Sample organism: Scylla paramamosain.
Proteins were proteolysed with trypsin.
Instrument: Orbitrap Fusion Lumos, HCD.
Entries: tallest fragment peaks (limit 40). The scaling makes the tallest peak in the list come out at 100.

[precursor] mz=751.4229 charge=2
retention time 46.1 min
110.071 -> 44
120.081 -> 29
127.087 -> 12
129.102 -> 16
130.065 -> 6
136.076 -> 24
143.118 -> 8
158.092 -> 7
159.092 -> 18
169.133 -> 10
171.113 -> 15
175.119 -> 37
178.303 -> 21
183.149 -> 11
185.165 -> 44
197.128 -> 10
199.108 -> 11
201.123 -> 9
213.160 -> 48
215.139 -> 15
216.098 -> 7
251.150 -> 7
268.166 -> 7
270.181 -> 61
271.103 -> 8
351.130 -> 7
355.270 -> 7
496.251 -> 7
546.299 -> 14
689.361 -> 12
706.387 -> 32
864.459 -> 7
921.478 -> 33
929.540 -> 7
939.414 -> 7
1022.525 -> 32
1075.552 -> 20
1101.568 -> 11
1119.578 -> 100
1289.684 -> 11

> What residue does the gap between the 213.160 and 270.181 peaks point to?
Taking the difference yields 57.021, in agreement with glycine (G), residue mass 57.021.

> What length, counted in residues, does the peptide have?
Peptide length = 15 residues.

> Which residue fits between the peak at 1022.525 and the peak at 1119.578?
The residue matching the gap of 97.053 is proline (P), residue mass 97.053.

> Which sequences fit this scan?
{"VLGLPTGGTPLGTYR": "99%"}

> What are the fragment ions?
y1 at 175.119 | y4 at 496.251 | y6 at 706.387 | y8 at 864.459 | y9 at 921.478 | y10 at 1022.525 | y11 at 1119.578 | y13 at 1289.684 | b2 at 213.160 | b3 at 270.181 | y1-17 at 158.092 | y6-17 at 689.361 | y11-18 at 1101.568 | a2 at 185.165 | internal-LG-28 at 143.118 | internal-LG at 171.113 | internal-PT at 199.108 | internal-TGG at 216.098 | internal-GLP at 268.166 | Y immonium at 136.076

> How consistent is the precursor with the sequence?
Computed m/z 751.4223, giving +0.8 ppm error.

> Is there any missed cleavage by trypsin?
No site was missed.

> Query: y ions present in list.
y1, y4, y6, y8, y9, y10, y11 and y13.